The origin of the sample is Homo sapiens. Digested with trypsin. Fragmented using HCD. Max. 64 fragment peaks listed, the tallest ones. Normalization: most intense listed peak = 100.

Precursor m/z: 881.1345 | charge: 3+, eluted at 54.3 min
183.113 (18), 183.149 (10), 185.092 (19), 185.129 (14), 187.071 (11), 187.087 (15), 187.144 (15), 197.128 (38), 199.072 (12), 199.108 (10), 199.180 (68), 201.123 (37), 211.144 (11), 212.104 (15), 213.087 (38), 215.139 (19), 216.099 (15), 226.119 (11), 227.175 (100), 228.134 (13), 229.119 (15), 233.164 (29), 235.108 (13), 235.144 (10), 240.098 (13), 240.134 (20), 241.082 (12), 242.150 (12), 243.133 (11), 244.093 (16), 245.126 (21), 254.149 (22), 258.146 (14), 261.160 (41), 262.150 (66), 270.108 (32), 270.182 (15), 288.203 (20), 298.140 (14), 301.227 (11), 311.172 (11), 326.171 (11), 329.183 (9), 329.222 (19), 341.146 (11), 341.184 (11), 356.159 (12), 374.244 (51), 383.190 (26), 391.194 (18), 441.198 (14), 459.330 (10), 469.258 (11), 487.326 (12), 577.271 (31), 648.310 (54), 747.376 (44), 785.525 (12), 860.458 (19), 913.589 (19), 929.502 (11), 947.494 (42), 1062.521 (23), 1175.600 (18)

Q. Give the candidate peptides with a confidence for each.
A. LLFLLGSPVGEAGPDLDSLVAWESR, probability 99%

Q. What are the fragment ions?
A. 183.113 = internal-SL-H2O, 185.092 = internal-SP, 187.071 = internal-GE, 197.128 = internal-PV, 199.180 = a2+, 201.123 = internal-SL, 213.087 = internal-PD, 226.119 = internal-AGP, 227.175 = b2+, 229.119 = internal-DL, 233.164 = internal-LF-CO, 240.134 = internal-LGS-H2O, 245.126 = y2-NH3+, 254.149 = internal-PVG, 258.146 = internal-LGS, 261.160 = internal-LF, 262.150 = y2+, 270.108 = internal-GPD, 326.171 = internal-PDL, 341.146 = internal-AGPD, 341.184 = internal-GSPV, 374.244 = b3+, 383.190 = internal-PVGE, 391.194 = y3+, 441.198 = internal-PDLD, 459.330 = a4+, 487.326 = b4+, 577.271 = y4+, 648.310 = y5+, 747.376 = y6+, 860.458 = y7+, 947.494 = y8+, 1062.521 = y9+, 1175.600 = y10+

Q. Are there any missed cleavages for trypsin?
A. No, none.

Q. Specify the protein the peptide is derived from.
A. UDP-GlcNAc:betaGal beta-1,3-N-acetylglucosaminyltransferase 8 (B3GNT8, Q7Z7M8), residues 180 to 204.